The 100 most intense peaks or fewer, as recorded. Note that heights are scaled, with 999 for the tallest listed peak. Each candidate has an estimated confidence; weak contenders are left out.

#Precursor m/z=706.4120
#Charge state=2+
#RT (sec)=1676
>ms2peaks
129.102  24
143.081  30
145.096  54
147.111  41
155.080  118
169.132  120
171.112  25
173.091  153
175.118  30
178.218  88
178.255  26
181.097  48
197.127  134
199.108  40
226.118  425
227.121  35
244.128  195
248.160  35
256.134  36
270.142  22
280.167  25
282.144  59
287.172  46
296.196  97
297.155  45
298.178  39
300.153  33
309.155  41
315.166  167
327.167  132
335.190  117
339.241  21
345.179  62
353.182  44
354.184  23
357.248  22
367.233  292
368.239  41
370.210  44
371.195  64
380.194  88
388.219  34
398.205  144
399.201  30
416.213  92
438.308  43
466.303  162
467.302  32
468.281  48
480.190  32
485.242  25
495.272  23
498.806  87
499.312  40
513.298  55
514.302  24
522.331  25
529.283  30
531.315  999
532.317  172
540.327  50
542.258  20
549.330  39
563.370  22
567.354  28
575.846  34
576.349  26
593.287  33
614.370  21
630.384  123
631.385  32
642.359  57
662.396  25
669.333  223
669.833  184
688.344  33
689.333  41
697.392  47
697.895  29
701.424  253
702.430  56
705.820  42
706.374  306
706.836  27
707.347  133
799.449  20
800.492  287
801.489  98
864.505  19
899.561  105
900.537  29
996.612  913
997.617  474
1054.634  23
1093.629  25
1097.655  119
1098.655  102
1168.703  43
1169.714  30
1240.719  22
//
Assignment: ATAATPVVAVPVSTK
Reliability: 0.99
Mods: none; Monoisotopic mass: 1410.8082 Da; Precursor error: +0.9 ppm; Share of listed intensity explained: 75%; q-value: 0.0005; From protein: Uncharacterized protein (I4F81_002567, A0ACC3BPY5); Protein positions: 106-120
Ions assigned: 129.10 = y1-H2O, 143.08 = int. AA, 145.10 = a2, 147.11 = y1, 155.08 = b2-H2O, 169.13 = int. PV-CO, 171.11 = int. VA, 173.09 = b2, 181.10 = int. TP-H2O, 197.13 = int. PV, 199.11 = int. TP, 226.12 = b3-H2O, 227.12 = b3-H2O+i, 244.13 = b3, 248.16 = y2, 270.14 = int. ATP, 280.17 = int. TPV-H2O, 287.17 = a4, 296.20 = int. PVV, 297.16 = b4-H2O, 298.18 = int. TPV, 315.17 = b4, 335.19 = y3, 345.18 = int. TAAT, 367.23 = int. PVVA, 368.24 = int. PVVA+i, 388.22 = a5, 398.21 = b5-H2O, 416.21 = b5, 466.30 = int. PVVAV, 467.30 = int. PVVAV+i, 498.81 = y10(2+), 499.31 = y10(2+)+i, 513.30 = y5-H2O, 514.30 = y5-H2O+i, 531.32 = y5, 532.32 = y5+i, 540.33 = y11-H2O(2+), 549.33 = y11(2+), 575.85 = y12-H2O(2+), 576.35 = y12-H2O(2+)+i, 630.38 = y6, 631.39 = y6+i, 697.39 = parent-H2O(2+), 697.90 = parent-H2O(2+)+i, 701.42 = y7, 702.43 = y7+i, 800.49 = y8, 801.49 = y8+i, 899.56 = y9, 996.61 = y10, 997.62 = y10+i, 1097.66 = y11, 1098.66 = y11+i, 1168.70 = y12, 1169.71 = y12+i

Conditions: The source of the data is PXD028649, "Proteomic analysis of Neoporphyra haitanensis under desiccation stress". The specimen is from Pyropia haitanensis. The sample: material: thalli; treatment: desiccation to 5% relative water content. Digestion was done with trypsin. Precursors were fragmented using HCD; instrument: Orbitrap Fusion Lumos.